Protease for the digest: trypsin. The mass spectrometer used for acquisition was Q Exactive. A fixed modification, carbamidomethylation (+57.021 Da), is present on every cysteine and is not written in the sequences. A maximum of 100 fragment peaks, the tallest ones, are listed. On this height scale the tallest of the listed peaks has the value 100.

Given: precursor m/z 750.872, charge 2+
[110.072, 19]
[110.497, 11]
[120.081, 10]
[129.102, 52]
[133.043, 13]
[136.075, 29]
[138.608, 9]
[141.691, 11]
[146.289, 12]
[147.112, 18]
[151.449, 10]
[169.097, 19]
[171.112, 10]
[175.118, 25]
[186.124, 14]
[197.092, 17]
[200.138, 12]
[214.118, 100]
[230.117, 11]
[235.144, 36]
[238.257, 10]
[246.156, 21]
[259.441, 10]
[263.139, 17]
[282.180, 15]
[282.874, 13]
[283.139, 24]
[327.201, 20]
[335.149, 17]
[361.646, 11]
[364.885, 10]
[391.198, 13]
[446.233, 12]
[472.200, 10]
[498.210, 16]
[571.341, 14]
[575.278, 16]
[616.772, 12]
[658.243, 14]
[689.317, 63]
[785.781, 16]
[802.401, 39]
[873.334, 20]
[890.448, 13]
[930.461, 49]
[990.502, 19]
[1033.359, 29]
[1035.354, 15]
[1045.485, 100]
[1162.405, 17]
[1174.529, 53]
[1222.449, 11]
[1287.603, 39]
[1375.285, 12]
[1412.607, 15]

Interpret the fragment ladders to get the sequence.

With m/z 750.872 and charge 2+, the precursor has a neutral mass of 1499.729 Da.

We read the y series from the C-terminus, starting from water plus a proton (19.018):
y1 175.118: +156.100 = R
y2 246.156: +71.038 = A
y4 446.233: +200.077 = possibly A + E (order not shown)
y5 575.278: +129.045 = E
y6 689.317: +114.039 = N
y7 802.401: +113.084 = L/I
y8 930.461: +128.060 = Q
y9 1045.485: +115.024 = D
y10 1174.529: +129.044 = E
y11 1287.603: +113.074 = L/I
MH+ - last y ion: 213.13 = possibly G + R (order not shown)

b ladder from the N-terminus, baseline proton = 1.007:
b2 214.118: +213.111 = possibly G + R, or N + V (order not shown)
b3 327.201: +113.083 = L/I

Sequence with mass gaps: <gap 213.111>LEDQLNE<gap 200.077>AR. Any L could be I.

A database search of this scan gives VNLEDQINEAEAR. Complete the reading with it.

- VN: calculated 213.111, observed 213.111
- AE: calculated 200.080, observed 200.077
Total: 1499.722 Da calculated, 1499.729 Da from the precursor.

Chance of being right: 0.90
Peak annotations: 214.12 -> b2 | 1045.49 -> y9 | 689.32 -> y6 | 1174.53 -> y10 | 930.46 -> y8 | 1287.60 -> y11 | 802.40 -> y7 | 175.12 -> y1 | 246.16 -> y2 | 327.20 -> b3 | 197.09 -> b2-NH3 | 575.28 -> y5 | 186.12 -> a2 | 446.23 -> y4 | 472.20 -> internal NLED
Another precursor seems to contribute: VYQPGQTLTVECNTCYCR (3+), giving 263.14 -> b2 | 335.15 -> y2 | 391.20 -> b3 | 498.21 -> y3 | 658.24 -> y4 | 873.33 -> y6 | 1033.36 -> y7 | 1162.41 -> y8